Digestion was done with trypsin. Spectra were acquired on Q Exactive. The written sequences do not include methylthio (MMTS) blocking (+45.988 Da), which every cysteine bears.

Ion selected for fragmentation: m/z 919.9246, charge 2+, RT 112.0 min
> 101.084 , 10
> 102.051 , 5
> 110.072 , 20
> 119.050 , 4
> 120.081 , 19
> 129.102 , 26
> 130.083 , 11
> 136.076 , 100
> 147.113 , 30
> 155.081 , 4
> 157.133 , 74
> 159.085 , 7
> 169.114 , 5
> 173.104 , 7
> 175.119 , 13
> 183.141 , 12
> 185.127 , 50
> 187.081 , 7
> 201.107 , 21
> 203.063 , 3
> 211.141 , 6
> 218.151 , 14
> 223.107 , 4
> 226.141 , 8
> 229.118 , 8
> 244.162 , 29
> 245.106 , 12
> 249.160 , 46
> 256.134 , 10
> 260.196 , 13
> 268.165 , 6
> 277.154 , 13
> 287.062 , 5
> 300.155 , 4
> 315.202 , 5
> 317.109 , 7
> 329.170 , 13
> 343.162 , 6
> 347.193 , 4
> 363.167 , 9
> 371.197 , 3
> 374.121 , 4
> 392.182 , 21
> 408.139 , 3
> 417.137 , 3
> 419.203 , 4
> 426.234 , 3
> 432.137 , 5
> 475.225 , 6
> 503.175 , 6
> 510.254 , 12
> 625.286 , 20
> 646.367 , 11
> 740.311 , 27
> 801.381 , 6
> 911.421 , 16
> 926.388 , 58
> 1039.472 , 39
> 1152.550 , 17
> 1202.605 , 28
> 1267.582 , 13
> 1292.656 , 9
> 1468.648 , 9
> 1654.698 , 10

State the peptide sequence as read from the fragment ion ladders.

Converting the precursor at m/z 919.9246 (2+) to neutral mass gives 1837.835 Da.

y ladder from the C-terminus, baseline water + proton = 19.018:
y1 147.113: +128.095 = K
y2 218.151: +71.038 = A
y3 347.193: +129.042 = E
y4 510.254: +163.061 = Y
y5 625.286: +115.032 = D
y6 740.311: +115.025 = D
y7 926.388: +186.077 = W
y8 1039.472: +113.084 = L/I
y9 1152.550: +113.078 = L/I
y10 1267.582: +115.032 = D
y12 1468.648: +201.066 = a gap that may be N + S (this step gives no order)
y14 1654.698: +186.050 = a gap that may be A + D, or E + G (this step gives no order)
From: last y ion; to: whole peptide (MH+); difference: 184.14 = unidentified residues

b series (read from the N-terminus; start 1.007, a proton):
b2 185.127: +184.120 = a gap that may be A + L/I (this step gives no order)
b ion 371.197: +186.070 = a gap that may be W, or A + D, or E + G (this step gives no order)

Putting the steps together: (184.120 Da)(186.070 Da)(201.066 Da)DLLWDDYEAK. This is not a full sequence. Read L as L or I.

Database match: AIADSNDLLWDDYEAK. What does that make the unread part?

184.120 = AI (calculated 184.121)
186.070 = AD (calculated 186.064)
201.066 = SN (calculated 201.075)
Its calculated mass is 1837.837 Da, and the precursor gives 1837.835.

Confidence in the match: 0.99
Fragment assignments: 129.102 y(1)-H2O, 136.076 imm. Y, 147.113 y(1), 157.133 a(2), 185.127 b(2), 218.151 y(2), 229.118 internal-DL, 300.155 internal-IAD, 317.109 internal-DSN, 343.162 internal-NDL, 347.193 y(3), 371.197 b(4), 408.139 internal-DYE, 417.137 internal-WDD, 432.137 internal-DSND, 510.254 y(4), 625.286 y(5), 740.311 y(6), 911.421 precursor-NH3^2+, 926.388 y(7), 1039.472 y(8), 1152.550 y(9), 1267.582 y(10), 1468.648 y(12), 1654.698 y(14)